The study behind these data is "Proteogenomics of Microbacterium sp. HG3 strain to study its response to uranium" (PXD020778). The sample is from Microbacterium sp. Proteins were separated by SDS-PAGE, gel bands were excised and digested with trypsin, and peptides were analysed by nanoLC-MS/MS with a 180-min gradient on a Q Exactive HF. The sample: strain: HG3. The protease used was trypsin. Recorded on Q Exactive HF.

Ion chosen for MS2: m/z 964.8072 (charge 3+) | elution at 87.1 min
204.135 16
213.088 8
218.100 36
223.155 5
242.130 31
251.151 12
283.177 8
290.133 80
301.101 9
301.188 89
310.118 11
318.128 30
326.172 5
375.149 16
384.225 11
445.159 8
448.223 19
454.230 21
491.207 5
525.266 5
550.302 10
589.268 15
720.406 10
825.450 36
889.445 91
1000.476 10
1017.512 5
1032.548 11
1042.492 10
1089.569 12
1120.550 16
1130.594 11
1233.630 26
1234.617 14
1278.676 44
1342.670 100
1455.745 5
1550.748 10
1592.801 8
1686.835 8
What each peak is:
m/z 204.14: y2
m/z 301.19: y3
m/z 448.22: y4
m/z 889.45: y9
m/z 1017.51: y10
m/z 1130.59: y11
m/z 1342.67: y13
m/z 1455.75: y14
m/z 1592.80: y15
m/z 318.13: b2
m/z 375.15: b3
m/z 1550.75: b15
m/z 283.18: y3-H2O
m/z 384.23: y4-CH4SO
m/z 825.45: y9-CH4SO
m/z 1000.48: y10-NH3
m/z 1278.68: y13-CH4SO
m/z 1042.49: b20-NH3(2+)
m/z 290.13: a2
m/z 213.09: int. PD
m/z 223.16: int. LH-CO
m/z 251.15: int. LH
m/z 326.17: int. IPD
m/z 454.23: int. PDLQ
m/z 589.27: int. PGSSIM[Oxidation]
Best candidate: WMGSGPNTGLGELHIPDLQPGSSIM[Oxidation]PGK
P(correct): 90%
Competing matches: none close
Mods: oxidation on M25
Precursor error: +1.8 ppm
Explained intensity: 76%
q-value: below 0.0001